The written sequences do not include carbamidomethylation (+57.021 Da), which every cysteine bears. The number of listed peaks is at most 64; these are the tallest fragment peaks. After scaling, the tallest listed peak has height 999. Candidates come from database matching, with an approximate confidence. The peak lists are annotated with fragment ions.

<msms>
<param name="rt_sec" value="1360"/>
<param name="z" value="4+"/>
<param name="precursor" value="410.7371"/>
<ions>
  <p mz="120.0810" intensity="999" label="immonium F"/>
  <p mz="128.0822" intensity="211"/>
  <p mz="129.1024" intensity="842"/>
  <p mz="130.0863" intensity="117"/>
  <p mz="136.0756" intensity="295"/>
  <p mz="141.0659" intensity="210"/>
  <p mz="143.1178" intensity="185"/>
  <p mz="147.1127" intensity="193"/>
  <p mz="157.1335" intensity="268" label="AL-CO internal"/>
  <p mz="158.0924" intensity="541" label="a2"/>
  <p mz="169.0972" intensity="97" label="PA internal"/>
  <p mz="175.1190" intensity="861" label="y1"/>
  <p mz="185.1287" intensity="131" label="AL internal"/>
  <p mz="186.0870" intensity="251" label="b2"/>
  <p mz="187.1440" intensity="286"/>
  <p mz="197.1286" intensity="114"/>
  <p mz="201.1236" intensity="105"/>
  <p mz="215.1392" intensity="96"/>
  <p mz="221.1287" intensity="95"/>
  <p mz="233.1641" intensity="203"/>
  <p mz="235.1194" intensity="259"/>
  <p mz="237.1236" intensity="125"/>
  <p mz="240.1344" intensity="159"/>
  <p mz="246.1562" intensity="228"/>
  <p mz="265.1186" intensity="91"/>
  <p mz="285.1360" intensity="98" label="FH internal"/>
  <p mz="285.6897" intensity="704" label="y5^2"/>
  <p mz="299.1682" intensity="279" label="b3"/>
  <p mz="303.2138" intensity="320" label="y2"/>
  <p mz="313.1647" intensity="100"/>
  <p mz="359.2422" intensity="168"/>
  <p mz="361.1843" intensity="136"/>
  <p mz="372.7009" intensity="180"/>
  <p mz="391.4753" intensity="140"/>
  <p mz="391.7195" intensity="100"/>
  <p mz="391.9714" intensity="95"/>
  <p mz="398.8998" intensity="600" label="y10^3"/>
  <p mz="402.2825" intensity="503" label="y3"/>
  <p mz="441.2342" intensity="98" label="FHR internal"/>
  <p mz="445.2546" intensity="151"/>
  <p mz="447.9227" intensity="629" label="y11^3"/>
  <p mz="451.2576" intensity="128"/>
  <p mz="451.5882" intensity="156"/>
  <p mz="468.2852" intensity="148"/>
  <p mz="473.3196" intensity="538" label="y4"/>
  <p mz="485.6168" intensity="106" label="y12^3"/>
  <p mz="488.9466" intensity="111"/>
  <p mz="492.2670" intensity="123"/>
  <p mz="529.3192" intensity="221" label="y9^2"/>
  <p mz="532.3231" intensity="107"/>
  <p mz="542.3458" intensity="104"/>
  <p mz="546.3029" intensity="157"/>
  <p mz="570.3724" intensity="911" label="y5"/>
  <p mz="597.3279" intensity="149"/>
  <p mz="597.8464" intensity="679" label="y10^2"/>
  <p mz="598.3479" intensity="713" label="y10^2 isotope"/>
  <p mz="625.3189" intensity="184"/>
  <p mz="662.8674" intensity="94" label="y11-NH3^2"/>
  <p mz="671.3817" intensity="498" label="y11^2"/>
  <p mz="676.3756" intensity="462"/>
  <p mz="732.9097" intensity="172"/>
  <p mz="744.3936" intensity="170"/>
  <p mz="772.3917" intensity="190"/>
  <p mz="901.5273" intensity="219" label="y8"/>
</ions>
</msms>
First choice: NALFHRPSFPAVKR
Chance of being right: 0.99
Also possible: nothing close
Theoretical neutral mass: 1638.9107 Da; Precursor error: +5.2 ppm; Matched intensity: 59%; Backbone bonds with an ion: 10 of 13; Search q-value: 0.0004; Organism: Mus musculus; Observed mass: 1638.919 Da; Order not shown by the fragments: N1-A2, P7-F9

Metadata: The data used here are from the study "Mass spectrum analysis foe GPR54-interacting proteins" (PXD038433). The sample analysed here came from Mus musculus. Anti-Gpr54 co-IP from RAW264.7 whole-cell lysates; on-bead urea/DTT/iodoacetamide, trypsin digestion; nanoLC C18 (15 cm MagicC18) 100 min acetonitrile gradient; Q Exactive data-dependent top-10 MS/MS; Proteome Discoverer label-free search. The sample: strain: RAW264.7; material: macrophage cell line whole-cell lysate; time: 20 minutes; extract: anti-Gpr54 immunoprecipitation, on-bead tryptic digest. The sample was digested using trypsin. The spectra come from Q Exactive, and fragmentation was by HCD.